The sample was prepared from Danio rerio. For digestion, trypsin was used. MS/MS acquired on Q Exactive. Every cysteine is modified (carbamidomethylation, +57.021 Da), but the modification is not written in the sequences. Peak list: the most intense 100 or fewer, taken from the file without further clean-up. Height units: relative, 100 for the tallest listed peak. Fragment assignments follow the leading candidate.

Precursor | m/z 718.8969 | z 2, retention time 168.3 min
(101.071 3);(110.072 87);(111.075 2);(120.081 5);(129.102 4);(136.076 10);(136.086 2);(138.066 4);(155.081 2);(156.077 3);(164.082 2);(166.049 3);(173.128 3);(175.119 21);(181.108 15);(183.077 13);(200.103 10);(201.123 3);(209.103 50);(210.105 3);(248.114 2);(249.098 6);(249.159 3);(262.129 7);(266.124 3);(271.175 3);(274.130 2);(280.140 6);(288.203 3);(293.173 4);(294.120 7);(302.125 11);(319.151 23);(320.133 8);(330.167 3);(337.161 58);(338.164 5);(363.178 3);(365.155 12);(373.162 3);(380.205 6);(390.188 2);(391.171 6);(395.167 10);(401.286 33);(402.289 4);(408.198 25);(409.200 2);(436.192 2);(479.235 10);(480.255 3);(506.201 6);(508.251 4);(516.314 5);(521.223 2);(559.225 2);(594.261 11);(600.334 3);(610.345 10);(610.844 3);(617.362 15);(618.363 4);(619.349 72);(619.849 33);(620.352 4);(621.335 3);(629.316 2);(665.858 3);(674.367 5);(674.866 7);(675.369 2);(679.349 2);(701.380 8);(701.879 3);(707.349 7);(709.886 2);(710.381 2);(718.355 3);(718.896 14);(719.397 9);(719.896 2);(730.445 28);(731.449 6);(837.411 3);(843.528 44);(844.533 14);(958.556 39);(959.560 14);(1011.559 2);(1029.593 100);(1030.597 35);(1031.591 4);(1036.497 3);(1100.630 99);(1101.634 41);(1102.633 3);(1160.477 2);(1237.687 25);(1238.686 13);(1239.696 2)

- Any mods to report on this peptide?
  No, none.

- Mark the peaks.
  y1 +R 175.119
y2 +L 288.203
y3 +L 401.286
y4 +D 516.314
y5 +T 617.362
y6 +I 730.445
y7 +I 843.528
y8 +D 958.556
y9 +A 1029.593
y10 +A 1100.630
y11 +H 1237.687
y11²⁺ 619.349
b2 +AQ 200.103
b3 +H 337.161
b4 +A 408.198
b5 +A 479.235
b6 +D 594.261
b7 +I 707.349
b10 +ITD 1036.497
y2-NH3 271.175
y5-NH3 600.334
y11-H2O²⁺ 610.345
y12-H2O²⁺ 674.367
y12-NH3²⁺ 674.866
b2-NH3 183.077
b3-H2O 319.151
b3-NH3 320.133
b4-H2O 390.188
b4-NH3 391.171
a4 380.205
a7 679.349
precursor-H2O²⁺ 709.886
precursor-NH3²⁺ 710.381
precursor²⁺ 718.896
int(HA-CO) 181.108
int(HA) 209.103
int(QH) 266.124
int(HAA) 280.140
int(ITD) 330.167
int(HAAD) 395.167
imm(Q) 101.071
imm(H) 110.072
imm(H) isotope 111.075
int(HA) isotope 210.105
b3 isotope 338.164
y3 isotope 402.289
b4 isotope 409.200
y11-H2O²⁺ isotope 610.844
y5 isotope 618.363
y11²⁺ isotope 619.849
y11²⁺ 2nd isotope 620.352
y12-NH3²⁺ isotope 675.369
precursor²⁺ isotope 719.397
precursor²⁺ 2nd isotope 719.896
y6 isotope 731.449
y7 isotope 844.533
y8 isotope 959.560
y9 isotope 1030.597
y10 isotope 1101.634
y10 2nd isotope 1102.633
y11 isotope 1238.686
y11 2nd isotope 1239.696

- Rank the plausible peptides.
  AQHAADIITDLLR
Probability correct: 0.99